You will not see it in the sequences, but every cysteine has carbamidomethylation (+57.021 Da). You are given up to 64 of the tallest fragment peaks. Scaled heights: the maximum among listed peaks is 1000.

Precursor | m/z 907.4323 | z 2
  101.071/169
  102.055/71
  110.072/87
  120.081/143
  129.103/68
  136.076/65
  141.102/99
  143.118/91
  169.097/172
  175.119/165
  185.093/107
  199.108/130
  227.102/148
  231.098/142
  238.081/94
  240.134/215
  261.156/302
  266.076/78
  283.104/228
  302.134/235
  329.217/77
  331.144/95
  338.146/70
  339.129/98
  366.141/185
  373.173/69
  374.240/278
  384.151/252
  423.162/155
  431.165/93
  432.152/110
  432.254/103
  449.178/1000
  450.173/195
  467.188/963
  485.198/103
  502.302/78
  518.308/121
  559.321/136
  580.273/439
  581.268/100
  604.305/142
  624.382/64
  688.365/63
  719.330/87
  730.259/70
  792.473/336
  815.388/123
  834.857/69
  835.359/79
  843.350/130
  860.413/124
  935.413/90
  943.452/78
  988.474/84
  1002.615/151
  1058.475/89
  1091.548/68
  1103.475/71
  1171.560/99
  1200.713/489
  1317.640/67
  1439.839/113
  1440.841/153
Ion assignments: [(175.119, "y(1) +R"), (518.308, "y(4) +PFV"), (1091.548, "y(10)"), (1317.640, "y(12) +PE"), (101.071, "a(1)"), (102.055, "immonium E"), (120.081, "immonium F")]
Assignment: QAAPEPETGSAEQPFVR
Reliability: about even
Alternatives: none close
Observed mass: 1812.850 Da

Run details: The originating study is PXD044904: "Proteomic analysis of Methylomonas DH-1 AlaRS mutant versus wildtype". Derived from Methylomonas sp. The study asks why a single-point mutation (L219M) in alanyl-tRNA synthetase raises lactate tolerance in the methanotroph Methylomonas sp. DH-1. Whole-cell proteomes of strains carrying wild-type AlaRS or AlaRS L219M were compared under normal growth and lactate stress. Sample details: strain: DH-1; material: cells; medium: nitrate mineral salts medium with 20% methane. The proteins had been digested by trypsin. Recorded with HCD fragmentation (instrument: Q Exactive Plus).